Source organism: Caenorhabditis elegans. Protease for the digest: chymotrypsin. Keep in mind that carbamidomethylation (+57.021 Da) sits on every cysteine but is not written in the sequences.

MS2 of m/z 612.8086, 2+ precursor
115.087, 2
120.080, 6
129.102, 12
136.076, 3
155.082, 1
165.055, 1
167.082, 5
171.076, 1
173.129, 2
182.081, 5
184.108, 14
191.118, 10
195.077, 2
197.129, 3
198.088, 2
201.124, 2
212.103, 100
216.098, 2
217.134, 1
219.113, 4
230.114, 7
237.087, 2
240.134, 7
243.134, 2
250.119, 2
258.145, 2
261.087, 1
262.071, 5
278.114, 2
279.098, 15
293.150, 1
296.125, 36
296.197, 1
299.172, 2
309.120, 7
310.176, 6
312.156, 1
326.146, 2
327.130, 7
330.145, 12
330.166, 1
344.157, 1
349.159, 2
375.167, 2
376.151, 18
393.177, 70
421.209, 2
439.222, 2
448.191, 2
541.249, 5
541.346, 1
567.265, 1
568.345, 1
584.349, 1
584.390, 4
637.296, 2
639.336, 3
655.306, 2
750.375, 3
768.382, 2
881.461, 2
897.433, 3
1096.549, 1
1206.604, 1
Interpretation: QSQLESIEKY (probable)
Modified residues: none
Elemental formula: C53H85N13O20
Theoretical neutral mass: 1223.6034 Da
Mass error: -0.6 ppm
Share of listed intensity explained: 12%
Cleavages seen: 8 of 9
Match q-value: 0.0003
Precursor neutral mass: 1223.603 Da
Residues whose order the peaks leave open: S6-I7
What each peak is:
136.076	imm(Y)
182.081	y1
198.088	b2-H2O
216.098	b2
293.150	y2-NH3
310.176	y2
326.146	b3-H2O
327.130	b3-NH3
344.157	b3
421.209	y3-H2O
439.222	y3
639.336	y5
655.306	b6-H2O
750.375	y6-H2O
768.382	y6
881.461	y7
897.433	b8-H2O
1096.549	y9